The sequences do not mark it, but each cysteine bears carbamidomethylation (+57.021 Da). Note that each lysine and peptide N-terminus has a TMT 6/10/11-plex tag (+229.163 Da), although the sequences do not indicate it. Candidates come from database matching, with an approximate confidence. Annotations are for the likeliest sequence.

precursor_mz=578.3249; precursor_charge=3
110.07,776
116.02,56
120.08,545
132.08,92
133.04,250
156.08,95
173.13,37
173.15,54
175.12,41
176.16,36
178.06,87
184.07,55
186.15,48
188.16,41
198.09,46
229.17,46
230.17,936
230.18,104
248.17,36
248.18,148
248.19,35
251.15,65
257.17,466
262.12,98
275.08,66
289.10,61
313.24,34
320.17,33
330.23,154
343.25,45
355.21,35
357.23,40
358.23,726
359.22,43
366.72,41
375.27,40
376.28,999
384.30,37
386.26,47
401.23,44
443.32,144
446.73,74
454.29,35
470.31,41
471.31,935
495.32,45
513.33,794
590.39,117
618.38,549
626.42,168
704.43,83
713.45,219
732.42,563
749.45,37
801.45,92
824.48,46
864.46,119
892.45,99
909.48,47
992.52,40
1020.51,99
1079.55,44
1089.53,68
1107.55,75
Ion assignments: 376.28 y1, 230.17 cleaved tag, 471.31 b2, 513.33 y2, 110.07 imm. H, 358.23 b1, 732.42 b4, 618.38 b3, 120.08 imm. F, 257.17 y2^2, 133.04 imm. C(cam), 713.45 y4, 626.42 y3, 330.23 a1, 443.32 a2, 864.46 a5, 590.39 a3, 1020.51 b6, 892.45 b5, 262.12 int(FN), 704.43 a4, 1107.55 b7, 1089.53 b7-H2O, 275.08 int(NC), 251.15 int(LH), 289.10 int(CQ), 824.48 y5-NH3, 495.32 y2-H2O, 1079.55 a7, 357.23 y4^2, 992.52 a6, 454.29 b2-NH3
Interpretation: QLFNCQSLHK
Confidence: confident
Other contenders: n/a
Modified residues: only the fixed ones
Molecular formula: C71[13C]8H127N19[15N]2O20S
Error: +1.9 ppm
Bonds covered: 9 of 9
Protein: Erbin (ERBIN, Q96RT1)
Protein positions: 64-73
Species: Homo sapiens
Measured neutral mass: 1731.953 Da
Residues the ladder does not order: none

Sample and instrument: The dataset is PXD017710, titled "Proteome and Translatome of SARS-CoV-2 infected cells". This sample is of Homo sapiens origin. Experimental condition: run type: fraction series; material: cells; fraction: 8. Digestion protease: trypsin. Note that the data were acquired on Q Exactive HF with HCD fragmentation.